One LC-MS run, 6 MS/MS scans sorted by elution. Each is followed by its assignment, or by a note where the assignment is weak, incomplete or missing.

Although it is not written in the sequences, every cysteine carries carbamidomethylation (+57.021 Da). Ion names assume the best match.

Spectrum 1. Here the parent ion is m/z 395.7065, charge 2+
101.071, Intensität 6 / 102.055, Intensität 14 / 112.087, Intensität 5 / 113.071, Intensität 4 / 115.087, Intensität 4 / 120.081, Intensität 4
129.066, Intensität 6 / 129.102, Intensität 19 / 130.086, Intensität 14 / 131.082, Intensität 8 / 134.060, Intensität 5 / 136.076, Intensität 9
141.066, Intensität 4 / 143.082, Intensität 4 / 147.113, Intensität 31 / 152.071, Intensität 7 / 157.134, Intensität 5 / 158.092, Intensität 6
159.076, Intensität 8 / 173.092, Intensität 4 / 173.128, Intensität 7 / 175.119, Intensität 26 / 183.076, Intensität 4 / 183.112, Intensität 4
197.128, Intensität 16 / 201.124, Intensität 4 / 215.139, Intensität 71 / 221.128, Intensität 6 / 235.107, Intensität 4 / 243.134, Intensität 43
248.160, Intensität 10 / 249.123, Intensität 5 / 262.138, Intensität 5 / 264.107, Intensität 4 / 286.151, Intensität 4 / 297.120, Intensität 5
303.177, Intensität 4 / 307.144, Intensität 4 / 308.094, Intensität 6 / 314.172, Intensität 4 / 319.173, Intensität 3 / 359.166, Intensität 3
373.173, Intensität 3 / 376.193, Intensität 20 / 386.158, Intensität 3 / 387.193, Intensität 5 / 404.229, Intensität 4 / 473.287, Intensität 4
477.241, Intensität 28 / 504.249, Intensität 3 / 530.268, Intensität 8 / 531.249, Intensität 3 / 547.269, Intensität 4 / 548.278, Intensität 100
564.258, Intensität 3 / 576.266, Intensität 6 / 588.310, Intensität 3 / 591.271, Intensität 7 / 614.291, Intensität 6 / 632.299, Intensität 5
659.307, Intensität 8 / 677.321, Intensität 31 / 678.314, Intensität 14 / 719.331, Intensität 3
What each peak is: 102.055 = imm E, 112.087 = imm R-NH3, 131.082 = int. TG-CO, 141.066 = int. TG-H2O, 158.092 = y1-NH3, 159.076 = int. TG, 173.092 = int. AT, 175.119 = y1, 215.139 = a2, 243.134 = b2, 314.172 = b3, 319.173 = y3, 359.166 = y4-NH3, 376.193 = y4, 387.193 = prec-NH3²⁺, 477.241 = y5, 530.268 = y6-H2O, 531.249 = y6-NH3, 548.278 = y6, 659.307 = y7-H2O, 677.321 = y7
Proposed sequence: LEATGGSR - 0.95
Mods: none
Formula: C31H55N11O13
Theoretical neutral mass: 789.3981 Da

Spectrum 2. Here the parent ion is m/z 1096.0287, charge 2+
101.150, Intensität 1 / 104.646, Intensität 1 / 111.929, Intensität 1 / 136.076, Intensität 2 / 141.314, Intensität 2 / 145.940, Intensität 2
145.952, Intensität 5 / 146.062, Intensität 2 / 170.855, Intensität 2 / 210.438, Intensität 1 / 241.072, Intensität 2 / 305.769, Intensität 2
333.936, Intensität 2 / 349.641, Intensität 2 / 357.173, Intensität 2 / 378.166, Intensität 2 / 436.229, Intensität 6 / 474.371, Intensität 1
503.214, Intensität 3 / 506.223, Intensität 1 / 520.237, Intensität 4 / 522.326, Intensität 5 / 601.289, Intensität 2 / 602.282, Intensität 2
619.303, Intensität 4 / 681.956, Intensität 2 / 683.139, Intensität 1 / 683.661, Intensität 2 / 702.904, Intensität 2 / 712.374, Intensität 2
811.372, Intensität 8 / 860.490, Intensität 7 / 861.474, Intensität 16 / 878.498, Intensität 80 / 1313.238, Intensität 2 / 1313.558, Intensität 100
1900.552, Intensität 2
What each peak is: no assignments
Proposed sequence: no reliable match

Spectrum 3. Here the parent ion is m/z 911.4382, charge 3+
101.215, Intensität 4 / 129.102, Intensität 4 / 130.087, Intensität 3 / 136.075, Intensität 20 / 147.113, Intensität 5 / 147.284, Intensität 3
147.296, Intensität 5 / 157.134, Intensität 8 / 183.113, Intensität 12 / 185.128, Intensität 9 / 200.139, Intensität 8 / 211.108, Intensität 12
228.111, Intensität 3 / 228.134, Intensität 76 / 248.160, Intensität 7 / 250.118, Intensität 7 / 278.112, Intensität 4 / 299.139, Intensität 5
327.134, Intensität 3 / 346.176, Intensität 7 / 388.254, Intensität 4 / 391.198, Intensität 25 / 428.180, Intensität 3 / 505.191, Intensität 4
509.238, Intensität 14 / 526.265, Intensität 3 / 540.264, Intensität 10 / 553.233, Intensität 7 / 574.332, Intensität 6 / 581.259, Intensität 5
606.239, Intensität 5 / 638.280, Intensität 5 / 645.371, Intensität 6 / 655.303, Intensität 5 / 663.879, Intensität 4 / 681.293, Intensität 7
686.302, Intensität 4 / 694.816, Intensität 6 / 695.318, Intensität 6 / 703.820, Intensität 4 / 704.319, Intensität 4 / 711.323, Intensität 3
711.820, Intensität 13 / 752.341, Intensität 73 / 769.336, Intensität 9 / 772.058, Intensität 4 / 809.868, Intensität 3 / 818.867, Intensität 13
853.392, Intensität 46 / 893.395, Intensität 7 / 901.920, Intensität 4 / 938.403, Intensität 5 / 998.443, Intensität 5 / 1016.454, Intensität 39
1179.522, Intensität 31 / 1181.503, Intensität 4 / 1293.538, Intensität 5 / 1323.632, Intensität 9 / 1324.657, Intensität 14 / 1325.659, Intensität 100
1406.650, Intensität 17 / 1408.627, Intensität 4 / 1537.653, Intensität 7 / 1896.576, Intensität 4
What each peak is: no assignments
Proposed sequence: none found

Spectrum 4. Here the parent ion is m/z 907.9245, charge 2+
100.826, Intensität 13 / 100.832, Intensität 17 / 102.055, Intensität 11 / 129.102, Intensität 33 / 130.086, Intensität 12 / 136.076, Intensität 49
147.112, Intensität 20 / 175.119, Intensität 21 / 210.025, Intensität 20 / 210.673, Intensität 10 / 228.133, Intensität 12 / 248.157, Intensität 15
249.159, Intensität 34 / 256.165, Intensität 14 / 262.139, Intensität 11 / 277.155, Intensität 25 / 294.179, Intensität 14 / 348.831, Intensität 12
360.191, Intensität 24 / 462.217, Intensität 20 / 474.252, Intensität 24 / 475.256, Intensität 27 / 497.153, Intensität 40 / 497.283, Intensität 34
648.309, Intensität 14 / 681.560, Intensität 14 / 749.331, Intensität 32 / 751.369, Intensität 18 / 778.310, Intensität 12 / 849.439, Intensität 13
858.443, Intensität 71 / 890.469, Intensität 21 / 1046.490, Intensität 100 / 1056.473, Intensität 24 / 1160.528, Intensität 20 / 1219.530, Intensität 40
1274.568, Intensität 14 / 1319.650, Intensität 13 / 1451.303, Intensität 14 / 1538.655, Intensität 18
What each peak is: 102.055 = imm E, 129.102 = y1-H2O, 130.086 = y1-NH3, 136.076 = imm Y, 147.112 = y1, 249.159 = a2, 262.139 = y2, 277.155 = b2, 360.191 = b3-H2O, 462.217 = y4, 749.331 = y7, 1046.490 = y10, 1160.528 = y11, 1274.568 = y12
Proposed sequence: YLTYNNPSLSEAEADK - 0.98
Mods: none
Formula: C79H119N19O30
Theoretical neutral mass: 1813.8370 Da

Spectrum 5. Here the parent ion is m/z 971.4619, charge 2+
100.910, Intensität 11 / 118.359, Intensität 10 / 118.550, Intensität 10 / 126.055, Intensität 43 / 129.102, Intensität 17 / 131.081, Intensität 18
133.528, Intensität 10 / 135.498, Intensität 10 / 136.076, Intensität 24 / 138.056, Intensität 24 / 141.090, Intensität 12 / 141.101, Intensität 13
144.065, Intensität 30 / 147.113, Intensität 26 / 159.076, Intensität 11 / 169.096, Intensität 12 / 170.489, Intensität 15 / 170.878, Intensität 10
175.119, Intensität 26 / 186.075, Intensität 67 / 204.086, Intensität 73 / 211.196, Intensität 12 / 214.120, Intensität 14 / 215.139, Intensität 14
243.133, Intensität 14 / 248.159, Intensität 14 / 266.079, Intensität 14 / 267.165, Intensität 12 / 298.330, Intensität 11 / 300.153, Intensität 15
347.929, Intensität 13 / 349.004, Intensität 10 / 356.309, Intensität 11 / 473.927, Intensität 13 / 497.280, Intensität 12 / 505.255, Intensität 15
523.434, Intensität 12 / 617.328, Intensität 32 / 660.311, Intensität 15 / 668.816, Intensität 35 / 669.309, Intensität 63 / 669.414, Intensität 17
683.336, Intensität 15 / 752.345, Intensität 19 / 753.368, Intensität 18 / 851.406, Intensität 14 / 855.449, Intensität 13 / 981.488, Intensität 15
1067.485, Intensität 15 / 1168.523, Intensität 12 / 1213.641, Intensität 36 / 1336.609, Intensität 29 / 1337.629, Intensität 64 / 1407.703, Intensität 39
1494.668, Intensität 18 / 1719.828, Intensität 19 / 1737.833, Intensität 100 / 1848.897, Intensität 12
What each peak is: no assignments
Proposed sequence: no reliable match

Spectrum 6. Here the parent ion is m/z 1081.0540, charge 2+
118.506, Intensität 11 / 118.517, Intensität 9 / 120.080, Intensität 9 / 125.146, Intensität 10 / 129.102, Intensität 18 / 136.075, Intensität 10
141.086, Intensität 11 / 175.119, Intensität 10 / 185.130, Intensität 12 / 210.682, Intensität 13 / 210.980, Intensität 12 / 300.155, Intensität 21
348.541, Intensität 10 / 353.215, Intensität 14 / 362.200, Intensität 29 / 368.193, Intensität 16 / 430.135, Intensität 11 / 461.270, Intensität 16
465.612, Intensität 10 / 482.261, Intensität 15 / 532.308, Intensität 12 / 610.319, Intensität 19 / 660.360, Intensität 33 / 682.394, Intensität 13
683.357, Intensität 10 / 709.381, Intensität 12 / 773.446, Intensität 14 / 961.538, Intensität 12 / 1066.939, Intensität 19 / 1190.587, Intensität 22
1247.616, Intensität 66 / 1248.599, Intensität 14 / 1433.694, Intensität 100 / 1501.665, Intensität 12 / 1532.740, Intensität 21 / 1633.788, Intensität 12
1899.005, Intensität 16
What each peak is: no assignments
Proposed sequence: no peptide assigned

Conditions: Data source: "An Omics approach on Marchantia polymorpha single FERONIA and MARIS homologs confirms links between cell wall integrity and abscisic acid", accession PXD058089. This one is from Marchantia polymorpha. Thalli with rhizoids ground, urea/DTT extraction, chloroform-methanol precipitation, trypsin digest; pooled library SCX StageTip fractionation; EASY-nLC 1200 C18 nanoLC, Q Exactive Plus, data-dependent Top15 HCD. Conditions of this sample: run type: fraction series; material: thallus with rhizoids; pooled conditions: Tak-1, Tak-2, Mpfer-1, Mpmri-1; extract: strong cation exchange fractionation; fraction: SCX fraction 5. Peptides were produced with trypsin as the protease. Instrument = Q Exactive Plus; fragmentation = HCD.